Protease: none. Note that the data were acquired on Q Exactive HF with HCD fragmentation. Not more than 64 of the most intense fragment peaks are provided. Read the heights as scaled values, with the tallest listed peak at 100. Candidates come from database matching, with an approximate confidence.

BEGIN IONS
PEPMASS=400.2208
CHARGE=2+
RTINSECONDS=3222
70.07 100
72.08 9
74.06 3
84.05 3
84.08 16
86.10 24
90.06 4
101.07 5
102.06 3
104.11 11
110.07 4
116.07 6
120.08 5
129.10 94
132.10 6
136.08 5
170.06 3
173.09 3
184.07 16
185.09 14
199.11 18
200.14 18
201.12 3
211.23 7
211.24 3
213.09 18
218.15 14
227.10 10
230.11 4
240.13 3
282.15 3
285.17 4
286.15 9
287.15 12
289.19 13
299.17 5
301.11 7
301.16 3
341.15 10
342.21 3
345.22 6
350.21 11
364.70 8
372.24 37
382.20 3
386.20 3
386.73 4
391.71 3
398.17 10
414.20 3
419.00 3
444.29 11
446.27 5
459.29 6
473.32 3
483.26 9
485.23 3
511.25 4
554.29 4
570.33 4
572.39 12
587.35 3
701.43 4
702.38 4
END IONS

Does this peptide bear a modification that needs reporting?
No, there is none to report.

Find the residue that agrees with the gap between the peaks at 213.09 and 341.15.
The gap is 128.06, which matches glutamine (Q), residue mass 128.06.

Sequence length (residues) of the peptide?
Residue count: 8.

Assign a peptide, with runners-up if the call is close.
1. PDQGIAKA: almost certain, 99%

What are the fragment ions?
90.06 is y1 | 218.15 is y2 | 289.19 is y3 | 459.29 is y5 | 587.35 is y6 | 702.38 is y7 | 213.09 is b2 | 341.15 is b3 | 398.17 is b4 | 511.25 is b5 | 200.14 is y2-H2O | 201.12 is y2-NH3 | 570.33 is y6-NH3 | 185.09 is a2 | 483.26 is a5 | 391.71 is parent-NH3^2 | 299.17 is internal-QGI | 301.11 is internal-DQG | 414.20 is internal-DQGI | 70.07 is immonium P | 84.05 is immonium Q-NH3 | 84.08 is immonium K-NH3 | 86.10 is immonium L/I | 101.07 is immonium Q